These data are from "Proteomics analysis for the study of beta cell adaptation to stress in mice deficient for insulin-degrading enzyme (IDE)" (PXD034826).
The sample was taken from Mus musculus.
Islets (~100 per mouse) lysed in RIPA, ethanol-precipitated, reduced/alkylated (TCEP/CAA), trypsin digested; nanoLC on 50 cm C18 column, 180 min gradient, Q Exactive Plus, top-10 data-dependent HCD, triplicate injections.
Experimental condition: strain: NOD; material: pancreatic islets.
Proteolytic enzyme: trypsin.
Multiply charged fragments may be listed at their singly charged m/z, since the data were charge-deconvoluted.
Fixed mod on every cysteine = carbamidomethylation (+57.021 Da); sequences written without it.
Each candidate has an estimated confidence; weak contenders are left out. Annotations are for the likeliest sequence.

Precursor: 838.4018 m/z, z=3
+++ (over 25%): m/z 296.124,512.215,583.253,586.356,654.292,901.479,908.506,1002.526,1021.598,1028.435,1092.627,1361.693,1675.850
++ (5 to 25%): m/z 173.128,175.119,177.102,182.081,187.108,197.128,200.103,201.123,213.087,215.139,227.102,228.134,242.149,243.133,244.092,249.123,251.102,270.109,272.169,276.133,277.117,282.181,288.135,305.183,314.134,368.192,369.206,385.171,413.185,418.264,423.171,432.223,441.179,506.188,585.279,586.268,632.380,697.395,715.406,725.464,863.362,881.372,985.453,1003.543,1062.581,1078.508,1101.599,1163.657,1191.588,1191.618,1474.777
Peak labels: 201.12 -> y2-NH3, 249.12 -> a2, 277.12 -> b2, 282.18 -> int(PAL), 296.12 -> int(PDT-H2O), 305.18 -> y3, 314.13 -> int(PDT), 385.17 -> int(PDTA), 413.19 -> int(WEP), 418.26 -> y4, 506.19 -> int(FQDD), 586.36 -> y6, 697.40 -> y7-H2O, 715.41 -> y7, 863.36 -> b7-H2O, 881.37 -> b7, 901.48 -> y8, 1002.53 -> y9, 1028.44 -> b8, 1101.60 -> y10
What it could be:
1. EFFQDDVFPDTAVTWEPALSAK, 90%
PTMs: none
Calculated monoisotopic mass: 2512.1798 Da
Mass error: +1.5 ppm
Share of listed intensity explained: 40%
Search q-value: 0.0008
Source protein: Coronin-7 (Coro7, Q9D2V7)
Residues: 818-839
Organism: Mus musculus
Precursor neutral mass: 2512.184 Da
Order taken from the database: E1-F2, F3-V7, P9-A12, P17-A18, S20-K22